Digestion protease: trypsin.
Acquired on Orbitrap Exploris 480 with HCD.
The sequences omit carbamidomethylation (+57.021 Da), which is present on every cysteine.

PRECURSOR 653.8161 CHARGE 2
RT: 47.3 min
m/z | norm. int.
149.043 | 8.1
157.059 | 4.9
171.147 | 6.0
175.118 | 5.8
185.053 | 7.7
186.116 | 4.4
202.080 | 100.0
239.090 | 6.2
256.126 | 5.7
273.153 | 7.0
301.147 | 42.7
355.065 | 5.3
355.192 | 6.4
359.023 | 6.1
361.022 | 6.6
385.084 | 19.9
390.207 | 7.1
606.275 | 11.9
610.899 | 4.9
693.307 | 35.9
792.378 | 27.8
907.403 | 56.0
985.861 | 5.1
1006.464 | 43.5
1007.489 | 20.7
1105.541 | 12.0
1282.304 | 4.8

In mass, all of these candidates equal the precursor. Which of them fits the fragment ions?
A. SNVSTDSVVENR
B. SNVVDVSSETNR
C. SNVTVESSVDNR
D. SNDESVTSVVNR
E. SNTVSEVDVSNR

Choice B (SNVVDVSSETNR). Looking at matched b and y ions, we get 5 for A, 10 for B, 5 for C, 3 for D and 3 for E.

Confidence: confident
Labelled peaks:
y1	175.118
b2-NH3	185.053
b2	202.080
a3	273.153
b3	301.147
y3	390.207
y5	606.275
y6	693.307
y7	792.378
y8	907.403
y9	1006.464
y10	1105.541